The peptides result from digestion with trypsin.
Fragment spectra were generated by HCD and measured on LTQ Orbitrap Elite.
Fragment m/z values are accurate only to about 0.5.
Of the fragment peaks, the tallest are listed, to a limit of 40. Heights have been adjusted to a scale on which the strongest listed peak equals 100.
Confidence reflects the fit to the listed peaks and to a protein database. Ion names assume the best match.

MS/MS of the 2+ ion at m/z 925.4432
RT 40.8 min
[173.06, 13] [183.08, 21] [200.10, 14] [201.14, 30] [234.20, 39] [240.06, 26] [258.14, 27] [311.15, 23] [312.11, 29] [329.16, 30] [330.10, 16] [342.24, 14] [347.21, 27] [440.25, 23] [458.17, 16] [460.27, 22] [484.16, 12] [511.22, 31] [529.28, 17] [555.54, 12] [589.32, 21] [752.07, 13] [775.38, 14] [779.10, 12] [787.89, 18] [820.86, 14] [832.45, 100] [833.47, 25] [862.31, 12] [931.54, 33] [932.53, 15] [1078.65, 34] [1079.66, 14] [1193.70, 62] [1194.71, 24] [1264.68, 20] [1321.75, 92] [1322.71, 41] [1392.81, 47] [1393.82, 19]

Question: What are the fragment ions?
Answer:
234.20: y2
347.21: y3
460.27: y4
589.32: y5
775.38: y7
832.45: y8
931.54: y9
1078.65: y10
1193.70: y11
1264.68: y12
1321.75: y13
1392.81: y14
201.14: b2
458.17: b4
529.28: b5
752.07: y15-H2O++
183.08: b2-H2O
312.11: b3-H2O
440.25: b4-H2O
511.22: b5-H2O
173.06: a2
833.47: y8 isotope
932.53: y9 isotope
1079.66: y10 isotope
1194.71: y11 isotope
1322.71: y13 isotope
1393.82: y14 isotope

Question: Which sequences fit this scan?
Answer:
#1 EAEQAGADFVGGEELISK 99%

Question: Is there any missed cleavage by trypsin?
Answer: No, none.